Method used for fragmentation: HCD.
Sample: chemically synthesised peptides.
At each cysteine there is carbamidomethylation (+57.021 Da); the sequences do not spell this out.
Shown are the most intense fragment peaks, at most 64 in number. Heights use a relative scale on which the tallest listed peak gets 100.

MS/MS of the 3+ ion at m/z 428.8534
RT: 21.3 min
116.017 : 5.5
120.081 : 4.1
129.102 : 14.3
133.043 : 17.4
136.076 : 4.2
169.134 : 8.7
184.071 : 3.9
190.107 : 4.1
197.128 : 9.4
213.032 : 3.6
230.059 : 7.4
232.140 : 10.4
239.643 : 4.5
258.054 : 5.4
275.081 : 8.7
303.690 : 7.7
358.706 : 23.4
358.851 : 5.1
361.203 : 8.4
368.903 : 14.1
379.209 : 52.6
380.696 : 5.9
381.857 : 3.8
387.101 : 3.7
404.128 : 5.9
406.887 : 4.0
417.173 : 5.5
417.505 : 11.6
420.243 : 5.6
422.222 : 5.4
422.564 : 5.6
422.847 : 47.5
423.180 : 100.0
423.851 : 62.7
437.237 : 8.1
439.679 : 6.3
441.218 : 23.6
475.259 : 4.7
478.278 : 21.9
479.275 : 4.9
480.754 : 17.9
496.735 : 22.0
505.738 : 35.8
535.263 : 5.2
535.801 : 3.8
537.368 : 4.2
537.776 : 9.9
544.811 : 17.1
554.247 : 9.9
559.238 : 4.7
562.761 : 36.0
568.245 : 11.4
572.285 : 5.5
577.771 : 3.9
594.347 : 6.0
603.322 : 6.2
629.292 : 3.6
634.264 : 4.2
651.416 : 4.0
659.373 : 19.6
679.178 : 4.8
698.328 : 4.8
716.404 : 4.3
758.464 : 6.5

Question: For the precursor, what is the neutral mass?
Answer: It comes to 1283.538 Da, via (m/z − 1.00728) × 3.

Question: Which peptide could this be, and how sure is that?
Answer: CNECDKVFGR
How sure: very strong

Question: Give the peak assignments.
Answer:
m/z 423.180: precursor-NH3+++
m/z 379.209: y3
m/z 422.847: precursor-H2O+++
m/z 562.761: y9++
m/z 505.738: y8++
m/z 441.218: y7++
m/z 496.735: y8-H2O++
m/z 478.278: y4
m/z 133.043: a1
m/z 232.140: y2
m/z 554.247: y9-NH3++
m/z 275.081: b2
m/z 361.203: y6++
m/z 303.690: y5++
m/z 404.128: b3
m/z 258.054: b2-NH3
m/z 679.178: b5
m/z 239.643: y4++
m/z 120.081: imm(F)
m/z 190.107: y3++
m/z 387.101: b3-NH3

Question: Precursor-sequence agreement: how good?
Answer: The theoretical value, m/z 428.8535, yields a relative error of -0.2 ppm.

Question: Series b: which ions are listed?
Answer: b2, b3 and b5.